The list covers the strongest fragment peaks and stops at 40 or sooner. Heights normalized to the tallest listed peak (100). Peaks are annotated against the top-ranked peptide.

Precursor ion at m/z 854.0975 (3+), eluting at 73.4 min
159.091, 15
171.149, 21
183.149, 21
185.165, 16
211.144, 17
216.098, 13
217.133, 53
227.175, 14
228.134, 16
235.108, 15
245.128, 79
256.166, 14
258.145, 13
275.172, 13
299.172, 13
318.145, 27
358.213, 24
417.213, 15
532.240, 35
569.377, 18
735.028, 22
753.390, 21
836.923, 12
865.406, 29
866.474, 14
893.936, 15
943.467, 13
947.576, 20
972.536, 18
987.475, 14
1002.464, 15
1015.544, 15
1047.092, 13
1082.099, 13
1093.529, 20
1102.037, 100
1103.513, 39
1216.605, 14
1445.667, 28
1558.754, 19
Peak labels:
275.172 → y2
865.406 → y7
1002.464 → y8
1103.513 → y9
1216.605 → y10
1445.667 → y12
1558.754 → y13
893.936 → y15 2+
943.467 → y16 2+
1102.037 → y19 2+
735.028 → y19 3+
245.128 → b2
358.213 → b3
258.145 → y2-NH3
1093.529 → y19-NH3 2+
217.133 → a2
183.149 → internal PL-CO
211.144 → internal PL
227.175 → internal II
228.134 → internal IN
318.145 → internal PGY
417.213 → internal PGYV
532.240 → internal PGYVD
Candidate: FPLPGYVDIINDITHSETC[Carbamidomethyl]IQK
Est. probability: 99%
Other candidates: none found
Theoretical neutral mass: 2559.2679 Da; Error: +1.1 ppm; Matched intensity: 71%; Protein: Lethal (3) 80Fj, isoform A (l(3)80Fj, Q7PLL6); Protein positions: 1115-1136; Species: Drosophila melanogaster

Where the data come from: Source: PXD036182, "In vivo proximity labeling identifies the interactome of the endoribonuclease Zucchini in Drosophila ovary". The biological source of the sample is Drosophila melanogaster. Protease: trypsin. Mass spectrometer Orbitrap Eclipse, fragmentation HCD.